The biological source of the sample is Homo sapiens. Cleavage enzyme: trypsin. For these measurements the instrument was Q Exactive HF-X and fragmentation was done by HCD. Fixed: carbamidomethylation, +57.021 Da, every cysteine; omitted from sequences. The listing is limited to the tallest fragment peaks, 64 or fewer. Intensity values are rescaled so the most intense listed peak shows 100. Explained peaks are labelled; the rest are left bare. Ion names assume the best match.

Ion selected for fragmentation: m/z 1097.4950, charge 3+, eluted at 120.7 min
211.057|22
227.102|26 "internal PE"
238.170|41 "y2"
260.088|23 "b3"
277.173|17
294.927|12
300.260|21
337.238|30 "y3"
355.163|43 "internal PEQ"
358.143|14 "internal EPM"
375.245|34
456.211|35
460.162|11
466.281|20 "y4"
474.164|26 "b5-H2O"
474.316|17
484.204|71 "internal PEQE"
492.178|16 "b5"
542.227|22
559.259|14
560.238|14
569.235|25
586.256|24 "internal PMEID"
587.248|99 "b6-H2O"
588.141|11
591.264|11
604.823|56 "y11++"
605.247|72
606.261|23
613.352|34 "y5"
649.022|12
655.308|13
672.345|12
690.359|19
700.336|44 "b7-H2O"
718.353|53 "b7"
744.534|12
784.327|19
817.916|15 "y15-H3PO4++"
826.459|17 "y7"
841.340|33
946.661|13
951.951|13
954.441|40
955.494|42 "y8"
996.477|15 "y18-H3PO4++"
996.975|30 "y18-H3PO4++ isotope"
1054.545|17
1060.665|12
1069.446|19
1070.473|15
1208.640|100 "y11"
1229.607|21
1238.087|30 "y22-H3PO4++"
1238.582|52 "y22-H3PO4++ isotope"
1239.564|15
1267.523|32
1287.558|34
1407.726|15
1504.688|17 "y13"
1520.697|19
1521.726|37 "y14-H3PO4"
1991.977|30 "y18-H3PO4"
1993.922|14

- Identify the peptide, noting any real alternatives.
  SGDMTLIPEQEPMEIDS[Phospho]EPGVENVFEVSK[Label:2H(4)] [99%]

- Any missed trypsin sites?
  No.